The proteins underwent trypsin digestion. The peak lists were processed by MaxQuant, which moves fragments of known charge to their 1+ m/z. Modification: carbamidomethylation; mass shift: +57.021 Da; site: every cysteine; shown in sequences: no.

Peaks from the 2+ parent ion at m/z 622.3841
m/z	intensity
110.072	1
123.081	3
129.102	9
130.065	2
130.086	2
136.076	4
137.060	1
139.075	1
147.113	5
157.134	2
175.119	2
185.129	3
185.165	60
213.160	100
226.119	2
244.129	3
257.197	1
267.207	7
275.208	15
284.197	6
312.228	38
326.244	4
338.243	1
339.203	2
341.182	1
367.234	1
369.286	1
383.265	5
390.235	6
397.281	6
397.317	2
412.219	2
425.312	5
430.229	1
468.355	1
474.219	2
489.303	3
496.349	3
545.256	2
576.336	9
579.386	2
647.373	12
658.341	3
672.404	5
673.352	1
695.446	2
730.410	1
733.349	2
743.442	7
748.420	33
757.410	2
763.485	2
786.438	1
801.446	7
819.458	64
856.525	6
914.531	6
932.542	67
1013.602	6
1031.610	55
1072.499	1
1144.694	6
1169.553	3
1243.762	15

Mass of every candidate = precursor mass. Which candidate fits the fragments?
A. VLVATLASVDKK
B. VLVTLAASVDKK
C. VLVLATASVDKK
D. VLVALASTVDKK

C; VLVLATASVDKK.

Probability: 99%
Peak identities: 213.160: b2, 932.542: y9, 819.458: y8, 185.165: a2, 1031.610: y10, 312.228: b3, 748.420: y7, 1243.762: precursor, 275.208: y2, 647.373: y6, 129.102: y1-H2O, 576.336: y5, 801.446: y8-H2O, 397.281: int. LVLA, 1013.602: y10-H2O, 284.197: int. VLA, 390.235: y3, 1144.694: y11, 914.531: y9-H2O, 147.113: y1, 425.312: b4, 326.244: int. LVL, 185.129: int. LA, 496.349: b5, 489.303: y4, 244.129: int. DK, 397.317: a4, 579.386: b6-H2O, 130.086: y1-NH3, 157.134: int. LA-CO, 257.197: y2-H2O, 468.355: a5, 730.410: y7-H2O, 430.229: int. SVDK